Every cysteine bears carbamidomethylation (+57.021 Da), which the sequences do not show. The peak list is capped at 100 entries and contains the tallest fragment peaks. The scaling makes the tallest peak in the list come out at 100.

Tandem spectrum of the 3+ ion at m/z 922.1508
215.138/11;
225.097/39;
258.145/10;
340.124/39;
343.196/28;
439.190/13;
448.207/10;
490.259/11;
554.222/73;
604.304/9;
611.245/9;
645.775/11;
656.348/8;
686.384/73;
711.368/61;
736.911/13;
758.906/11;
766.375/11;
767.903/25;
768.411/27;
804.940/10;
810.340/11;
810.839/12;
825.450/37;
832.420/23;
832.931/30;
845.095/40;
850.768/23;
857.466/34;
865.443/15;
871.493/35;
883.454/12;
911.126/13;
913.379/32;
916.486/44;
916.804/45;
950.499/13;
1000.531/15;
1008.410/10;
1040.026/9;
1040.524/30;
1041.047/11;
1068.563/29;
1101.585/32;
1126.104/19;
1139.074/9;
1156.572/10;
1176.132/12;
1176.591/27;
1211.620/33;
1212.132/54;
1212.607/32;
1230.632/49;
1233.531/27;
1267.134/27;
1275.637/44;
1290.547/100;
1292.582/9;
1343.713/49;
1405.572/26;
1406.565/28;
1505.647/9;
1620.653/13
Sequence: TIQATNHVYQHKIETEGKPVTNQK, secure
Mods: none
Formula: C120H194N36O39
Error: +0.1 ppm
Share of listed intensity explained: 50%
From protein: Bleomycin hydrolase (100117484, A0A7M7H9Q7)
Position in protein: 48-71
Species: Nasonia vitripennis
Observed mass: 2763.431 Da
Peak labels:
b2	215.138
y2-NH3	258.145
b3	343.196
y4	490.259
y6	686.384
b12(2+)	711.368
b13-H2O(2+)	758.906
b7	766.375
b13(2+)	767.903
b13(2+) isotope	768.411
y14(2+)	804.940
b14(2+)	832.420
y22(3+)	850.768
b8	865.443
y8	871.493
precursor-NH3(3+)	916.486
y16(2+)	950.499
y9	1000.531
b18(2+)	1040.026
y18(2+)	1068.563
y10	1101.585
b10	1156.572
y21(2+)	1211.620
y21(2+) isotope	1212.132
y11-H2O	1212.607
y11	1230.632
y22-NH3(2+)	1267.134
y22(2+)	1275.637
y12	1343.713

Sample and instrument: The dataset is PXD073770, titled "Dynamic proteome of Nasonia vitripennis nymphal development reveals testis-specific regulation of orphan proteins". The sample under study is from Nasonia vitripennis. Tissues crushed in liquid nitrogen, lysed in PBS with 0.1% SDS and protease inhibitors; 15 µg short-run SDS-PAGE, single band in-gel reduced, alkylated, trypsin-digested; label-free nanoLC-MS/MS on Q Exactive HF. Proteins were proteolysed with trypsin. The instrument in this experiment was Q Exactive HF.